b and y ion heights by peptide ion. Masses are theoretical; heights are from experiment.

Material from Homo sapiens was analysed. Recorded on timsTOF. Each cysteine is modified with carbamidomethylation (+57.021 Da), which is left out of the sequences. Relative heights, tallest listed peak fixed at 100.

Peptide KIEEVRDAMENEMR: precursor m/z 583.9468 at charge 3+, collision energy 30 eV
435.20/34 = y3, 500.27/25 = b4, 549.24/33 = y4, 576.25/27 = y9++, 601.30/10 = b10++, 625.78/29 = y10++, 658.32/41 = b11++, 690.31/18 = y11++,
754.83/100 = y12++, 809.33/10 = y6, 811.37/34 = y13++, 880.37/17 = y7

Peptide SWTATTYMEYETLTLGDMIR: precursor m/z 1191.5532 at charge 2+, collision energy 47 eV
274.12/34 = b2, 375.17/68 = b3, 419.24/25 = y3, 446.20/51 = b4, 534.27/100 = y4, 547.25/53 = b5, 591.29/43 = y5, 648.30/32 = b6,
704.38/59 = y6, 805.42/23 = y7, 811.36/39 = b7, 918.51/29 = y8, 942.40/24 = b8, 1019.56/36 = y9, 1071.45/28 = b9, 1148.60/30 = y10,
1234.51/16 = b10, 1363.55/36 = b11, 1440.70/30 = y12, 1464.60/41 = b12

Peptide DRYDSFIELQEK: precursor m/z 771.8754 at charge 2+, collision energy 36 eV
517.30/68 = y4, 646.34/84 = y5, 784.33/26 = b6, 897.41/37 = b7, 993.53/32 = y8, 1026.45/58 = b8, 1139.54/100 = b9, 1267.60/77 = b10